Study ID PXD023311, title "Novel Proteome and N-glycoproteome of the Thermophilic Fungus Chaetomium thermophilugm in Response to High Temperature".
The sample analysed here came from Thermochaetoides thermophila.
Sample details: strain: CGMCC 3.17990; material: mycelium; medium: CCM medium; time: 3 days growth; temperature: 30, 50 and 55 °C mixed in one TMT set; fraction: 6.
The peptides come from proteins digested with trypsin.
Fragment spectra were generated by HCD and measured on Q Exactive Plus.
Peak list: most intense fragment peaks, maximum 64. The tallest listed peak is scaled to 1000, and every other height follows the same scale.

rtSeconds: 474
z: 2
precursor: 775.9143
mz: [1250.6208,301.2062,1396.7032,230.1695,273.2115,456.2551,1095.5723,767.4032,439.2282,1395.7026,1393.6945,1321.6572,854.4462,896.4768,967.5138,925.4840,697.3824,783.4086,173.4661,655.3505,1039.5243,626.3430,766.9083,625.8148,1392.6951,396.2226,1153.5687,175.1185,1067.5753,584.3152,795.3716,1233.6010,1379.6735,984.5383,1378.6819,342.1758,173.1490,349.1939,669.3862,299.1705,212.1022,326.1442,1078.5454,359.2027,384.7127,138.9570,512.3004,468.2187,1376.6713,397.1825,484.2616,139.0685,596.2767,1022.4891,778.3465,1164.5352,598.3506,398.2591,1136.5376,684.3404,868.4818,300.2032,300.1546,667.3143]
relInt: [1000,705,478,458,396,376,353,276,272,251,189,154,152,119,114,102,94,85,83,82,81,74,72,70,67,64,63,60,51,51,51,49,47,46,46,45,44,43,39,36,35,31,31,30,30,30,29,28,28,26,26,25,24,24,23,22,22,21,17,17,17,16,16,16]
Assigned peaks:
* 1250.6208 = y(12)
* 301.2062 = b(1)
* 230.1695 = tag ion
* 273.2115 = a(1)
* 456.2551 = y(4)
* 1095.5723 = b(9)
* 767.4032 = precursor-NH3++
* 439.2282 = y(4)-NH3
* 854.4462 = y(8)
* 896.4768 = b(7)
* 967.5138 = b(8)
* 925.4840 = y(9)
* 697.3824 = b(5)
* 783.4086 = y(7)
* 655.3505 = y(6)
* 1039.5243 = y(10)
* 626.3430 = b(4)
* 766.9083 = precursor-H2O++
* 625.8148 = y(12)++
* 1153.5687 = y(11)
* 175.1185 = y(1)
* 1067.5753 = a(9)
* 584.3152 = y(5)
* 1233.6010 = y(12)-NH3
* 342.1758 = y(3)-NH3
* 669.3862 = a(5)
* 212.1022 = internal PN
* 326.1442 = internal PNN
* 1078.5454 = b(9)-NH3
* 359.2027 = y(3)
* 512.3004 = b(3)
* 468.2187 = internal PNNAA
* 397.1825 = internal PNNA
* 596.2767 = internal PNNAAQ
* 598.3506 = a(4)
* 398.2591 = b(2)
* 1136.5376 = y(11)-NH3
* 868.4818 = a(7)
Best match: [TMT6plex]-APNNAAQAQPPSR (confidence 0.99)
Calculated monoisotopic mass: 1549.8164 Da | Precursor error: -1.5 ppm | Intensity explained: 75% | Bonds covered: 11 of 12 | Protein match: non-specific serine/threonine protein kinase (CTHT_0023350, G0S4S4) | Location: 475-487 | Measured neutral mass: 1549.814 Da | Order taken from the database: P11-S12